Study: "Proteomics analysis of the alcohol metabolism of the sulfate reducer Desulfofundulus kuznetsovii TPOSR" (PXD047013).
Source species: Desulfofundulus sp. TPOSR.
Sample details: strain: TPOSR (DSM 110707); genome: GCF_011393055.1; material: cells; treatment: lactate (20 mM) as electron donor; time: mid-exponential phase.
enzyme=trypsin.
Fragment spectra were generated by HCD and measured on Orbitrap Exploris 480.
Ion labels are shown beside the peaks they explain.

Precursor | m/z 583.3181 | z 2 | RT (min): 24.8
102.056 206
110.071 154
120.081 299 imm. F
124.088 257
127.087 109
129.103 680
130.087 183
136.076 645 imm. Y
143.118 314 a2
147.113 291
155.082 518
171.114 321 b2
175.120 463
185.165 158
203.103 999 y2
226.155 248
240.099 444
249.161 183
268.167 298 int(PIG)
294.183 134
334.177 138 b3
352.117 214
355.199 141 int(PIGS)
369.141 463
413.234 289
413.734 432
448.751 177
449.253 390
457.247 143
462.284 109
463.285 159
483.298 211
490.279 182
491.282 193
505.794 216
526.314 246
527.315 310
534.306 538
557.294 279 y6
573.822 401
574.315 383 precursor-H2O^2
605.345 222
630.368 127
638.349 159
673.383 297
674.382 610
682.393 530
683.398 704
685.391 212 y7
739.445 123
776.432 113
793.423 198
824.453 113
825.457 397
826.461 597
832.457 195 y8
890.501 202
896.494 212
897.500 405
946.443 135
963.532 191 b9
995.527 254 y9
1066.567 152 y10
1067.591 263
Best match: VAYFKPIGSPS
Assignment confidence: almost certain, 99%
Not ruled out: -
Mods: none
Theoretical neutral mass: 1164.6179 Da
Precursor error: +3.2 ppm
Explained intensity: 25%
Cleavages seen: 6 of 10
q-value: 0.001
Protein: DRTGG domain-containing protein (SAMN02745219_01242, A0A1M6EMC6)
Residues: 32-42
Neutral mass: 1164.622 Da